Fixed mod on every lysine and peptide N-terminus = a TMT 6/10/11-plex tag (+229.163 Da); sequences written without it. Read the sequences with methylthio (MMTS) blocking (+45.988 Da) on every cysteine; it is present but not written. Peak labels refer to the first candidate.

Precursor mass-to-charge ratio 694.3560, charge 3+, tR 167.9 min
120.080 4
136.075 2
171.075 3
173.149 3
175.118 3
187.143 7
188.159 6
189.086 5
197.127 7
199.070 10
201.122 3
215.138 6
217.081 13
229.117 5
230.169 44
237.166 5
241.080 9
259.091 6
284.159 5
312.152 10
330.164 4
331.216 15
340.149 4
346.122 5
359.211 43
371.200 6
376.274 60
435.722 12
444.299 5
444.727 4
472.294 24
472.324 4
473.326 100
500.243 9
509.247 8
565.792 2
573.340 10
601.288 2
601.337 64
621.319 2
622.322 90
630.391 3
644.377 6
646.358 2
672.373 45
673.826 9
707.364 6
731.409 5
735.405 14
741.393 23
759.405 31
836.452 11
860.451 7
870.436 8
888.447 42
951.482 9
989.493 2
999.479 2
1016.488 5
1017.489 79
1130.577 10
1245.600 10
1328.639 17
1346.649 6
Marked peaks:
376.274: y1 +K
473.326: y2 +P
237.166: y2(2+)
622.322: y3 +C
735.405: y4 +I
836.452: y5 +T
951.482: y6 +D
359.211: b1 +E
472.294: b2 +L
601.337: b3 +E
672.373: b4 +A
759.405: b5 +S
888.447: b6 +E
1017.489: b7 +E
1130.577: b8 +L
1245.600: b9 +D
1346.649: b10 +T
741.393: b5-H2O
870.436: b6-H2O
999.479: b7-H2O
1328.639: b10-H2O
331.216: a1
444.299: a2
573.340: a3
644.377: a4
731.409: a5
860.451: a6
989.493: a7
187.143: int(TI-CO)
189.086: int(SE-CO)
197.127: int(TI-H2O)
199.070: int(SE-H2O)
201.122: int(LD-CO)
215.138: int(TI)
217.081: int(SE)
229.117: int(LD)
241.080: int(EE-H2O)
259.091: int(EE)
312.152: int(LDT-H2O)
330.164: int(LDT)
346.122: int(SEE)
230.169: whole tag
Putative IDs: {"ELEASEELDTICPK": "99%"}
PTMs: only the fixed ones; Formula: C83[13C]8H151N17[15N]2O31S2; Calculated monoisotopic mass: 2080.0474 Da; Error: -0.6 ppm; Share of listed intensity explained: 89%; Bond coverage: 13 of 13

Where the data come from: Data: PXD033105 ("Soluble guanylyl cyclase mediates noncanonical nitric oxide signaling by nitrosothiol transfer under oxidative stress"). The study covers Mus musculus and Rattus norvegicus. The proteins underwent trypsin digestion. Acquired on Q Exactive HF.